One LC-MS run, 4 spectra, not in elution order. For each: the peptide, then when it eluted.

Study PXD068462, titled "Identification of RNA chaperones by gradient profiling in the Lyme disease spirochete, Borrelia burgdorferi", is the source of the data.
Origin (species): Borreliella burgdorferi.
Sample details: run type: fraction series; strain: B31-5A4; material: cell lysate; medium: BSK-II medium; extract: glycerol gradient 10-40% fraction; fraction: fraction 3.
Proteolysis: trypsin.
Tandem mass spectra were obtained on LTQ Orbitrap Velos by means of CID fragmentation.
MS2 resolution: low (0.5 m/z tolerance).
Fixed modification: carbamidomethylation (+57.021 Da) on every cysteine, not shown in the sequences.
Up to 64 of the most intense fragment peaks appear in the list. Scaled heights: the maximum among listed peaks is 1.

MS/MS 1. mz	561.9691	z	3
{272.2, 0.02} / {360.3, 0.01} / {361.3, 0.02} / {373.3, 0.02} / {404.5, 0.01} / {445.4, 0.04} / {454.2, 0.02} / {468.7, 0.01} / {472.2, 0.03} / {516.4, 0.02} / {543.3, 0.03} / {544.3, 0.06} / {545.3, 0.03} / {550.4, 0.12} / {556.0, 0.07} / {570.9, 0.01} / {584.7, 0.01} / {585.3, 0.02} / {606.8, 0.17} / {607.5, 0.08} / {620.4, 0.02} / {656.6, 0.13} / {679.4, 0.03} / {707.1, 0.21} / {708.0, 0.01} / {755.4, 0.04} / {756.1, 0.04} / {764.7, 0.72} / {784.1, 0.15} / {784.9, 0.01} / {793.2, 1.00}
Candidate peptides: {"VGDTVLYEKYAGAAVK": 0.99}
Peak labels:
y5	445.4
y6	516.4
y7	679.4
y10(2+)	550.4
y11(2+)	606.8
y12(2+)	656.6
y13(2+)	707.1
y14(2+)	764.7
y15(2+)	793.2
b5	472.2
b11(2+)	620.4
y14-H2O(2+)	755.4
y15-H2O(2+)	784.1
parent-H2O(3+)	556.0
RT: 63.2 min

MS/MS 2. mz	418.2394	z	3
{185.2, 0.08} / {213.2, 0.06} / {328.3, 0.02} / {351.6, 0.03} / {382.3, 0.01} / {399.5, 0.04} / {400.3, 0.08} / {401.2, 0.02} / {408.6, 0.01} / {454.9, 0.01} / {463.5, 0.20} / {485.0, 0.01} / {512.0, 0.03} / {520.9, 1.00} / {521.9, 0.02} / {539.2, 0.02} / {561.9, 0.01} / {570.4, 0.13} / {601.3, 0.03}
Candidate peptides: {"LVDPNIGLHFK": 0.99}
Peak labels:
y5	601.3
y8(2+)	463.5
y9(2+)	520.9
y10(2+)	570.4
b2	213.2
y9-H2O(2+)	512.0
a2	185.2
RT: 71.9 min

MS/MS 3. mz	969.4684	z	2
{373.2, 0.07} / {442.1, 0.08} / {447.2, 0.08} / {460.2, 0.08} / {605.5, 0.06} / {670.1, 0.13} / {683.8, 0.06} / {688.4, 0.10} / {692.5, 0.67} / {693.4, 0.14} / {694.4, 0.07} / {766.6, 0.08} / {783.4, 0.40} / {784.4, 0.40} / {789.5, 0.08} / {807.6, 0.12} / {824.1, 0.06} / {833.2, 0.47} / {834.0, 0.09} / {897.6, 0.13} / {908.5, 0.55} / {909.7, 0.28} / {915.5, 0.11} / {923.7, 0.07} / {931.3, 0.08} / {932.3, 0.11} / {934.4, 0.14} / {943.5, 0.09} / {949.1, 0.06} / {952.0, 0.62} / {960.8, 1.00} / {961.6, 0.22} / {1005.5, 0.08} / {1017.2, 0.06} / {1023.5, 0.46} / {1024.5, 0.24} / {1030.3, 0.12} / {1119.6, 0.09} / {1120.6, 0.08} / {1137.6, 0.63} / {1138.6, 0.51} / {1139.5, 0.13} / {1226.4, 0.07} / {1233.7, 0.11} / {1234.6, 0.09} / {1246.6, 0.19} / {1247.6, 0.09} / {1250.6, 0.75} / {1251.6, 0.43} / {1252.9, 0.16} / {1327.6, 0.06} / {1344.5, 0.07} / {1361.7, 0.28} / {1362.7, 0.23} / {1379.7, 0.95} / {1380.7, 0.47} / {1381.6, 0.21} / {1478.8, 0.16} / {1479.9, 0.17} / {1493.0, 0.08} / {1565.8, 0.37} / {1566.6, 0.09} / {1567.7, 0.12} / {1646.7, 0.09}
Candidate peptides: {"SGEVSVELNDTDSSAATKK": 0.99}
Peak labels:
y4	447.2
y6	605.5
y7	692.5
y8	807.6
y9	908.5
y10	1023.5
y11	1137.6
y12	1250.6
y13	1379.7
y14	1478.8
y15	1565.8
y16(2+)	833.2
y17(2+)	897.6
b4	373.2
b5	460.2
b7	688.4
b9	915.5
b12	1246.6
y8-H2O	789.5
y10-H2O	1005.5
y11-H2O	1119.6
y13-H2O	1361.7
y16-H2O(2+)	824.1
b5-H2O	442.1
b17-NH3	1646.7
b8-H2O or y15(2+)	783.4
parent-H2O(2+)	960.8
y7 M+1	693.4
y9 M+1	909.7
y10 M+1	1024.5
y11 M+1	1138.6
b12 M+1	1247.6
y12 M+1	1251.6
y13 M+1	1380.7
y14 M+1	1479.9
y15 M+1	1566.6
RT: 50.4 min

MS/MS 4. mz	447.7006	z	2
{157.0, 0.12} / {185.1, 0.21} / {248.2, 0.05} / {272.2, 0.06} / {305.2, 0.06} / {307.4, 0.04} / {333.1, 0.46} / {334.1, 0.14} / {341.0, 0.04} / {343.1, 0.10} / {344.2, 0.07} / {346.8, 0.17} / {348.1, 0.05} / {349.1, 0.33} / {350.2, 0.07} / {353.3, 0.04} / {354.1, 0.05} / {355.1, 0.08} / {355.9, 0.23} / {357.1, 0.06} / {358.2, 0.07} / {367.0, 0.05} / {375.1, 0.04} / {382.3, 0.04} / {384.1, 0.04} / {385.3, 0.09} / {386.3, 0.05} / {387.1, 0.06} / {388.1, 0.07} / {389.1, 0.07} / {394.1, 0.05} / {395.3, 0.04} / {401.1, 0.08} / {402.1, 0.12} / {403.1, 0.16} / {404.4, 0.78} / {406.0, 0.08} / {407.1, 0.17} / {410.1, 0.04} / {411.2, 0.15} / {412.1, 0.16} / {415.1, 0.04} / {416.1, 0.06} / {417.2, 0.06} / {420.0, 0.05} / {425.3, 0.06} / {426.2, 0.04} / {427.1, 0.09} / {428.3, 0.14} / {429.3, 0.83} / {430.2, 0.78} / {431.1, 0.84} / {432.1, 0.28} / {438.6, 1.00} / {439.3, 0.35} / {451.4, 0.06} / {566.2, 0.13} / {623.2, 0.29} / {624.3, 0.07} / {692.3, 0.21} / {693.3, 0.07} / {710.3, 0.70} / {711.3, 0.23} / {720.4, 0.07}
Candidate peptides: {"SPSGDFER": 0.99}
Peak labels:
y3	451.4
y4	566.2
y5	623.2
y6	710.3
y6(2+)	355.9
y7(2+)	404.4
b2	185.1
b3	272.2
b7	720.4
a2 or y1-H2O	157.0
y6-H2O or a7	692.3
parent-H2O(2+)	438.6
y5 M+1	624.3
y6 M+1	711.3
RT: 33.6 min